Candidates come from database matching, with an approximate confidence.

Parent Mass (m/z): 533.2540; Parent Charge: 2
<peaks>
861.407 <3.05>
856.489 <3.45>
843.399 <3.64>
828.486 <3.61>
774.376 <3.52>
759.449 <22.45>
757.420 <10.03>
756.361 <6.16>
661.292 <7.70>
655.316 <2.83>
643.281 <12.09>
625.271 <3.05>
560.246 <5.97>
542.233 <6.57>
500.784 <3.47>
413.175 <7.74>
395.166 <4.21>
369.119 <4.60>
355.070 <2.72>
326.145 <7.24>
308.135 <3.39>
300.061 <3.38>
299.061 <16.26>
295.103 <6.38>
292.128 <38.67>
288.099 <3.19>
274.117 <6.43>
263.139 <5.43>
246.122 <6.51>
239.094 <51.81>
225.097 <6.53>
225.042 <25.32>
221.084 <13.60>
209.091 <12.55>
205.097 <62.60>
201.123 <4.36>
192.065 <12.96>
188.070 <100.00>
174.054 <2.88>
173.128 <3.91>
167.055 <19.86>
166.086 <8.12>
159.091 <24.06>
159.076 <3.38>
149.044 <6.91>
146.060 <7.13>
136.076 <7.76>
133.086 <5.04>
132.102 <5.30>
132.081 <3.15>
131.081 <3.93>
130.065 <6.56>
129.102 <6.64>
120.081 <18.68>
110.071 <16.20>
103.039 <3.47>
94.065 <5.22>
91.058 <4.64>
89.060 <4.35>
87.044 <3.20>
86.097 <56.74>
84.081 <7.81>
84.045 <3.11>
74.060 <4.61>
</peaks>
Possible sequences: {"TSHSFTLSW": 0.99}
Matched intensity: 42%
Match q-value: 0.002
Taxon: Homo sapiens
Precursor neutral mass: 1064.493 Da
Marked peaks: 205.097 is y(1); 292.128 is y(2); 326.145 is b(3); 413.175 is b(4); 560.246 is b(5); 661.292 is b(6); 774.376 is b(7); 861.407 is b(8); 274.117 is y(2)-H2O; 308.135 is b(3)-H2O; 395.166 is b(4)-H2O; 542.233 is b(5)-H2O; 643.281 is b(6)-H2O; 756.361 is b(7)-H2O; 843.399 is b(8)-H2O; 74.060 is a(1); 173.128 is internal LS-CO; 201.123 is internal LS; 225.097 is internal SH; 86.097 is imm(L/I); 110.071 is imm(H); 120.081 is imm(F); 159.091 is imm(W)

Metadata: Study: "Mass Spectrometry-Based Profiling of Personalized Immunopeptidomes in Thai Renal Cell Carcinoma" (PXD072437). The sample comes from Homo sapiens. Enzyme: none (no digestion step). Spectra were acquired on Q Exactive HF.